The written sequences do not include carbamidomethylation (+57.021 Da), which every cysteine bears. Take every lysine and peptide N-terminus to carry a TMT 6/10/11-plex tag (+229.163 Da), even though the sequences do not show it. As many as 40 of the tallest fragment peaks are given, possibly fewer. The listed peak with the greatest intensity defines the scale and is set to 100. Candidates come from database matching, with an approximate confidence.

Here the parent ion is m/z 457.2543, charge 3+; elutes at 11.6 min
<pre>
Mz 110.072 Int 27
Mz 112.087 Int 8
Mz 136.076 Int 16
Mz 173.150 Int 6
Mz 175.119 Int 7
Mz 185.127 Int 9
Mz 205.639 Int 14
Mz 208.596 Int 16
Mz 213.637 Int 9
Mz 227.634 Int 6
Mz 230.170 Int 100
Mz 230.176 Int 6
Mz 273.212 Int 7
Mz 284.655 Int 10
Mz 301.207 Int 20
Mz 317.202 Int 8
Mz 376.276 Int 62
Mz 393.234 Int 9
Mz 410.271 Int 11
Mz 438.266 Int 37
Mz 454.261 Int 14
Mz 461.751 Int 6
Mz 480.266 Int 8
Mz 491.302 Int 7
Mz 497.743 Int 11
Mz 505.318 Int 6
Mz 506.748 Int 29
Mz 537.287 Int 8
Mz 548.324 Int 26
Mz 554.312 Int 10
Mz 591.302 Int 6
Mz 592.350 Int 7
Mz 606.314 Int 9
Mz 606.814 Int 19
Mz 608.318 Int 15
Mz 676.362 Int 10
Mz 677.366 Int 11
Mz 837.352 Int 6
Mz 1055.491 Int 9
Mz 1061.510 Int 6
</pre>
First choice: YSGREGDK
Match probability: 99%
Modifications: only the fixed ones
Theoretical neutral mass: 1368.7403 Da
Mass error: +0.5 ppm
Backbone bonds with an ion: 7 of 7
Neutral mass: 1368.741 Da
Residues the ladder does not order: none
Annotation: 112.09 immonium R-NH3, 136.08 immonium Y, 230.17 intact tag, 376.28 y1, 393.23 b1, 480.27 b2, 491.30 y2, 497.74 b7(2+), 537.29 b3, 548.32 y3, 676.36 b4-NH3, 677.37 y4

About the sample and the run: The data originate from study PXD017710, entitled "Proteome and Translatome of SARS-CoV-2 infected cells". The specimen is from Homo sapiens. Digested with trypsin. Fragment spectra were generated by HCD and measured on Q Exactive HF.